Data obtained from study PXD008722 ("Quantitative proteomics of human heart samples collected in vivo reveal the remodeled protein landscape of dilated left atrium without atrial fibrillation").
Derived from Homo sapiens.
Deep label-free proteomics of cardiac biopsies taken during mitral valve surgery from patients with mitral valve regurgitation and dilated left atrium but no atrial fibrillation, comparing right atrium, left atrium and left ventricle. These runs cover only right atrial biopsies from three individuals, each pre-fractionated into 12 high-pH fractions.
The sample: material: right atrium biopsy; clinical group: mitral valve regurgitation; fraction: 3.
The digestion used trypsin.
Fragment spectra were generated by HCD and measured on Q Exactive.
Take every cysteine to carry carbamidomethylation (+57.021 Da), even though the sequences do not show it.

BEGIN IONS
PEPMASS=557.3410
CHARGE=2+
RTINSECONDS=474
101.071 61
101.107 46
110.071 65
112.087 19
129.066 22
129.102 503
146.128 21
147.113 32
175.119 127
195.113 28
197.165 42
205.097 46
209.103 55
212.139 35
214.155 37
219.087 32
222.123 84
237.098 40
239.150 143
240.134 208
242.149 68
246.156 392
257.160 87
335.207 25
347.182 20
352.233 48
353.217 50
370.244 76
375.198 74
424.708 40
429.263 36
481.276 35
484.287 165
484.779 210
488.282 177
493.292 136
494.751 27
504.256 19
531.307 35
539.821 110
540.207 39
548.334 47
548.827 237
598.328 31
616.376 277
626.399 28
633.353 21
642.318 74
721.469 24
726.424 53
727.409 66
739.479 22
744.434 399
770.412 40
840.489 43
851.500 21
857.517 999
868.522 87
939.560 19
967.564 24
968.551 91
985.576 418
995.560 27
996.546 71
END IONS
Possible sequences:
1. KQIQKLEAR [about even, 50%]
2. KQLQKLEAR [about even, 50%]
These differ only by I and L, which have the same mass.
Ions assigned (top candidate): {"imm. Q": 101.07, "a1+": 101.11, "imm. R-NH3": 112.09, "y1+": 175.12, "internal QI-CO": 214.16, "b2-H2O+": 239.15, "b2-NH3+": 240.13, "internal QI": 242.15, "y2+": 246.16, "b2+": 257.16, "b3-H2O+": 352.23, "b3-NH3+": 353.22, "b3+": 370.24, "y3+": 375.20, "y7++": 429.26, "b4-NH3+": 481.28, "y8-H2O++": 484.29, "y8-NH3++": 484.78, "y4+": 488.28, "y8++": 493.29, "prec-H2O++": 548.33, "prec-NH3++": 548.83, "y5+": 616.38, "b5+": 626.40, "b6-H2O+": 721.47, "y6-H2O+": 726.42, "y6-NH3+": 727.41, "b6+": 739.48, "y6+": 744.43, "y7-NH3+": 840.49, "b7-NH3+": 851.50, "y7+": 857.52, "b7+": 868.52, "b8+": 939.56, "y8-H2O+": 967.56, "y8-NH3+": 968.55, "y8+": 985.58}